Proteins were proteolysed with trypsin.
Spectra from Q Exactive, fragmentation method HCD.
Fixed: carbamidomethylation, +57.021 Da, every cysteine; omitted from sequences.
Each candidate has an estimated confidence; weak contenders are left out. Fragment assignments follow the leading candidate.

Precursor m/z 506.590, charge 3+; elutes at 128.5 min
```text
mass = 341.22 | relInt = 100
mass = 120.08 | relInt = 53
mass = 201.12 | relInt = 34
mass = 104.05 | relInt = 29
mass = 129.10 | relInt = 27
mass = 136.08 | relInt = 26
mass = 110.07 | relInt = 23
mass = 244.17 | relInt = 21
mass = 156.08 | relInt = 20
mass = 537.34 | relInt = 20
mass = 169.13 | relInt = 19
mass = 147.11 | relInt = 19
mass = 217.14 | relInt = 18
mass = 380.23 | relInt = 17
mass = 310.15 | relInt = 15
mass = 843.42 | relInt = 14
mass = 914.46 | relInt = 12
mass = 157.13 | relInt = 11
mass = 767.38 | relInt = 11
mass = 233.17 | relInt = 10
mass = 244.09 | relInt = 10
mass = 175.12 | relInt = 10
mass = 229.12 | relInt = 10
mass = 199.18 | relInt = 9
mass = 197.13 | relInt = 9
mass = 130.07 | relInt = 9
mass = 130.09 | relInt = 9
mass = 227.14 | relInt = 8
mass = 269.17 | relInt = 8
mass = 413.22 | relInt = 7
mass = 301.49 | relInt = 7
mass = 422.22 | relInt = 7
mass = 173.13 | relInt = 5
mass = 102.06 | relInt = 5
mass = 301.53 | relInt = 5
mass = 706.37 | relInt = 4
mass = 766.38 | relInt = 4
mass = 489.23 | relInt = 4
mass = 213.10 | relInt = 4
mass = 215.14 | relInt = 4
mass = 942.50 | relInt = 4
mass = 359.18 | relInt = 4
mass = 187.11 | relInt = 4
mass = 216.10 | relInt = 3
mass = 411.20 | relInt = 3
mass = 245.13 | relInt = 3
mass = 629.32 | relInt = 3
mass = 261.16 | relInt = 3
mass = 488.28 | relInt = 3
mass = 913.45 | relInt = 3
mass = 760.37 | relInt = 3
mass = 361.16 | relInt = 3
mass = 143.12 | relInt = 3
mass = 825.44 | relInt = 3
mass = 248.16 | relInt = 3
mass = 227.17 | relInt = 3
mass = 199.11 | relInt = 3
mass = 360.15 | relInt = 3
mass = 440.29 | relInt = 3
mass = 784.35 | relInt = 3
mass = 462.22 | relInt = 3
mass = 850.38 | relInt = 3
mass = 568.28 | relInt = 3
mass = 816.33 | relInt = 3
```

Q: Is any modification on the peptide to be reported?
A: No modification to report.

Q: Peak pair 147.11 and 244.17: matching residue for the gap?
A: The gap equals 97.06 and corresponds to proline (P), which has a residue mass of 97.05.

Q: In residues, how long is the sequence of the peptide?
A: It contains 13 residues.

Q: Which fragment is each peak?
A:
| m/z | ion |
|---|---|
| 147.11 | y1 +K |
| 244.17 | y2 +P |
| 341.22 | y3 +P |
| 440.29 | y4 +V |
| 537.34 | y5 +P |
| 269.17 | y5^2+ |
| 245.13 | b2 +LM |
| 359.18 | b3 +N |
| 850.38 | b7 |
| 129.10 | y1-H2O |
| 130.09 | y1-NH3 |
| 227.14 | y2-NH3 |
| 217.14 | a2 |
| 169.13 | internal-PV-CO |
| 197.13 | internal-PV |
| 216.10 | internal-TN |
| 244.09 | internal-NE |
| 102.06 | immonium E |
| 104.05 | immonium M |
| 120.08 | immonium F |

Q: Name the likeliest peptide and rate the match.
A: LMNEFTNMPVPPK
Estimated probability: 99%